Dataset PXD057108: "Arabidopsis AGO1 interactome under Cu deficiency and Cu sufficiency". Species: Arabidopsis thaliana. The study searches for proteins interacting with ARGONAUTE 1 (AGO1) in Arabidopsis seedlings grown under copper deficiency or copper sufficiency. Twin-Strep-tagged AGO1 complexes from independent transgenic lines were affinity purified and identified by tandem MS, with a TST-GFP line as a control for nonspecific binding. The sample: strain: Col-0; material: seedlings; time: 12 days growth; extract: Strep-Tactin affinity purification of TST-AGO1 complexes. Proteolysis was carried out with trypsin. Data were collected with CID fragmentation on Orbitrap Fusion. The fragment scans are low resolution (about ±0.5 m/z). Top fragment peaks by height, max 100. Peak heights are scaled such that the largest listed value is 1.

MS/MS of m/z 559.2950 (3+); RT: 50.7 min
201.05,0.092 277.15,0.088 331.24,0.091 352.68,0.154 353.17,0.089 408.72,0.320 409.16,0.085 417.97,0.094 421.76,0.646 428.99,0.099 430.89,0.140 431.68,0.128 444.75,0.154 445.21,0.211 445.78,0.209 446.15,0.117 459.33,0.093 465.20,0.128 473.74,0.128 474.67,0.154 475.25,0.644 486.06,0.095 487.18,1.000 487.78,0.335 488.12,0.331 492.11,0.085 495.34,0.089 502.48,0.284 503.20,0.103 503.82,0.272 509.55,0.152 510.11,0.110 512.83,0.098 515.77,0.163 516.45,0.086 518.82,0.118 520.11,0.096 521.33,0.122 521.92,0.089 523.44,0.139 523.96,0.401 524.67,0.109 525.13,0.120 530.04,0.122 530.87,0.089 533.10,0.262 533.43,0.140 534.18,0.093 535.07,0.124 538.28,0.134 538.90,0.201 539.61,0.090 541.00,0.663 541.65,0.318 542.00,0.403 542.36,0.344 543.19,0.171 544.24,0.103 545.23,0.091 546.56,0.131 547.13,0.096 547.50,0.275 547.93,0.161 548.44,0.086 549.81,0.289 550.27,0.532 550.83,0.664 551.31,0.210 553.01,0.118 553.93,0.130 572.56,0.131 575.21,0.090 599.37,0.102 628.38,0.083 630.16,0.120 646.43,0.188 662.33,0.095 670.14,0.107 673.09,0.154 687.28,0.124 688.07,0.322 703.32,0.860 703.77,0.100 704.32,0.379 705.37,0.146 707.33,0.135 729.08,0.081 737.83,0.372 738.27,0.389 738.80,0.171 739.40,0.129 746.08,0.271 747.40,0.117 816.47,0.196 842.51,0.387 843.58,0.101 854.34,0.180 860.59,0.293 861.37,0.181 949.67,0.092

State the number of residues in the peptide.
It contains 15 residues.

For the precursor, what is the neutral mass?
With 1.00728 as the proton mass, (m/z − 1.00728) × 3 = 1674.863 Da.

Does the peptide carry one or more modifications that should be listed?
No modifications to list.

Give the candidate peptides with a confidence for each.
* AMKVDTTILGLDDQR	99%

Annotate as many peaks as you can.
b3 (331.24); y7 2+ (408.72); b8 2+ (430.89); b9 2+ (487.18); y9 2+ or b10 2+ (515.77); y4 (533.10); b11 2+ (572.56); y5 or b6 (646.43); y6 (703.32); y13 2+ (737.83); b7 (747.40); y7 (816.47); b8 (860.59)

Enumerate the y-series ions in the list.
y4, y6, y7 and y13.